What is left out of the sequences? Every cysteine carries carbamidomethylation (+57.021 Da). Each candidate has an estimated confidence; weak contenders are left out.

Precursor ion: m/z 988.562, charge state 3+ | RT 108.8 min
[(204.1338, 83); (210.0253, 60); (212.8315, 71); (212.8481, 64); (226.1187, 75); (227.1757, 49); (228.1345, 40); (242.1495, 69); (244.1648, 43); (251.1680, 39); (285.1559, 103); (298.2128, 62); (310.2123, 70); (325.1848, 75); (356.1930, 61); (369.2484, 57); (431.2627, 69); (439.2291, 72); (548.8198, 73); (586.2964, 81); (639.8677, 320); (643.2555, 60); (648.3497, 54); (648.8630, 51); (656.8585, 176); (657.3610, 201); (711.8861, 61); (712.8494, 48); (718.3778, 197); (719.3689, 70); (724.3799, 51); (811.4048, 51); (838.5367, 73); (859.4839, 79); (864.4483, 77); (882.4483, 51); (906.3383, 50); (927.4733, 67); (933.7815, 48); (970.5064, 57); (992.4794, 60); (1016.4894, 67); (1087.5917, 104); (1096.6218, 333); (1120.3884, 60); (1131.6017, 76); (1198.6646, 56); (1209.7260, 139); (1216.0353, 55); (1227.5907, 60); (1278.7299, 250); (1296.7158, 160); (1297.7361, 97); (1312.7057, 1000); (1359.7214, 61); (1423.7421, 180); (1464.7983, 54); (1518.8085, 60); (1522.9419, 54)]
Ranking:
1. ALLALKEVEEISLLQPQVEESVLNLGK isolated at M+1 | 90%
PTMs: none
Molecular formula: C133H228N32O43
Theoretical neutral mass: 2961.6638 Da
Share of listed intensity explained: 67%
Bond coverage: 11 of 26
Protein: Nucleolar protein 56 (NOP56, O00567)
Residues: 15-41
Identified fragments: y12 at 1312.7057, b10 at 1096.6218, b12-H2O(2+) at 639.8677, b12-H2O at 1278.7299, y12(2+) M+1 at 657.3610, y13-NH3 at 1423.7421, y12(2+) at 656.8585, b12 at 1296.7158, b11 at 1209.7260, y10 at 1087.5917, NLG internal at 285.1559, y23(2+) at 1297.7361, y2 at 204.1338, y8 at 859.4839, PQV internal at 325.1848, QP internal at 226.1187, b10(2+) at 548.8198, b8 at 838.5367, y4 at 431.2627, LQ internal at 242.1495, b3 at 298.2128, y13-H2O(2+) at 711.8861, y9-H2O at 970.5064, b4 at 369.2484, y12-NH3(2+) at 648.3497, b12(2+) at 648.8630, LL internal at 227.1757, QV internal at 228.1345

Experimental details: Sample source (organism): Homo sapiens. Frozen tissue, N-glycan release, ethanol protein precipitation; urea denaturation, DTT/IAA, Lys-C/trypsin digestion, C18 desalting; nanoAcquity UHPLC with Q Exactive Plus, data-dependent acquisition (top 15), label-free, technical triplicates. The method of fragmentation was HCD.